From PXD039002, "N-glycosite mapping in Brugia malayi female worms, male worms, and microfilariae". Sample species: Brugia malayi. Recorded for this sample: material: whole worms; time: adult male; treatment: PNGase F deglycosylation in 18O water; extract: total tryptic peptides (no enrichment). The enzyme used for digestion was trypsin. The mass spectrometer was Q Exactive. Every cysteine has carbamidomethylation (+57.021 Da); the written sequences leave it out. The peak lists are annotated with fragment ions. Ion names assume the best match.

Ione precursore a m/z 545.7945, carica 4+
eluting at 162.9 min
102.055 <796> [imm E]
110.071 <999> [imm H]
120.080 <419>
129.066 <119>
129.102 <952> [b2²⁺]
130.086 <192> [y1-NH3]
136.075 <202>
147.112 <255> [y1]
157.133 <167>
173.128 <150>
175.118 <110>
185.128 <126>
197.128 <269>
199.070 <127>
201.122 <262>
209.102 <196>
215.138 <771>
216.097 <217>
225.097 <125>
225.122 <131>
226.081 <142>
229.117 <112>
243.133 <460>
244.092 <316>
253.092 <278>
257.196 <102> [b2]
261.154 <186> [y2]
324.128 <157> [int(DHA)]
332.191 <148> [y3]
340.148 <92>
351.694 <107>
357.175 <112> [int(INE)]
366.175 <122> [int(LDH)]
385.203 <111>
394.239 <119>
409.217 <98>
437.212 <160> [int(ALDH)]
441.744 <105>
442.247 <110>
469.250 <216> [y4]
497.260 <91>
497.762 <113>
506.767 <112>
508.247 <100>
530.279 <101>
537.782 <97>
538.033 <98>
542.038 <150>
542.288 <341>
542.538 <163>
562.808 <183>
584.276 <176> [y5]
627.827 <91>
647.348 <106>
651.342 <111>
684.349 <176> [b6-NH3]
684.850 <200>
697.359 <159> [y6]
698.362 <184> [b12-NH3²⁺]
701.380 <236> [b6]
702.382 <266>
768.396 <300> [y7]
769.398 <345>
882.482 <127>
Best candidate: KKLESDINELEIALDHANK [99%]
Mods: none
Chemical formula: C94H158N26O33
Theoretical neutral mass: 2179.1485 Da
Error: +0.2 ppm
Matched intensity: 41%
Bonds covered: 9 of 18
Observed mass: 2179.149 Da
Order not fixed by the main ion series: L3-D6, I7-I12